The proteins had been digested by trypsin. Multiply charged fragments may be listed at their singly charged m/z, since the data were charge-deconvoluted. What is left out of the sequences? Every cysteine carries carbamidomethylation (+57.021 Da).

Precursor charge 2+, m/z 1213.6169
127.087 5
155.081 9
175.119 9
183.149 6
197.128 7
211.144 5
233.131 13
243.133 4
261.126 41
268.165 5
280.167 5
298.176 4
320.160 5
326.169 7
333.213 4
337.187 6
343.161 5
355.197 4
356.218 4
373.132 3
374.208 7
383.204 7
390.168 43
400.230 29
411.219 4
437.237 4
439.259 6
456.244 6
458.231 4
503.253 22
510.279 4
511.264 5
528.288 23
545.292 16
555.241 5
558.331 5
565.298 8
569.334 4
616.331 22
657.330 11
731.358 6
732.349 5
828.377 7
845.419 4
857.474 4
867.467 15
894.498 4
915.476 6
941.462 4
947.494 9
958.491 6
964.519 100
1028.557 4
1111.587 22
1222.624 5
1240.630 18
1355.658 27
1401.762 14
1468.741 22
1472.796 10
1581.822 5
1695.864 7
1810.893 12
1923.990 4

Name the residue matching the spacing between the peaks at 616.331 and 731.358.
Difference 115.027, in line with aspartate (D) (residue mass 115.027).

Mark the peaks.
[(175.119, "y1+"), (400.230, "y3+"), (528.288, "y4+"), (657.330, "y5+"), (867.467, "y7+"), (964.519, "y8+"), (1111.587, "y9+"), (1240.630, "y10+"), (1355.658, "y11+"), (1468.741, "y12+"), (1581.822, "y13+"), (1695.864, "y14+"), (1810.893, "y15+"), (1923.990, "y16+"), (261.126, "b2+"), (390.168, "b3+"), (503.253, "b4+"), (616.331, "b5+"), (731.358, "b6+"), (958.491, "b8+"), (383.204, "y3-NH3+"), (510.279, "y4-H2O+"), (511.264, "y4-NH3+"), (947.494, "y8-NH3+"), (1222.624, "y10-H2O+"), (197.128, "b2-CH4SO+"), (326.169, "b3-CH4SO+"), (828.377, "b7-NH3+"), (941.462, "b8-NH3+"), (233.131, "a2+"), (183.149, "PI-CO internal"), (211.144, "PI internal"), (243.133, "LE internal"), (343.161, "IDN internal"), (356.218, "LEL internal"), (437.237, "PPIE internal"), (456.244, "LIDN internal"), (565.298, "PPIEQ internal")]

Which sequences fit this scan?
M[Oxidation]LELIDNLIDEFPPIEQPQR (confidence 99%)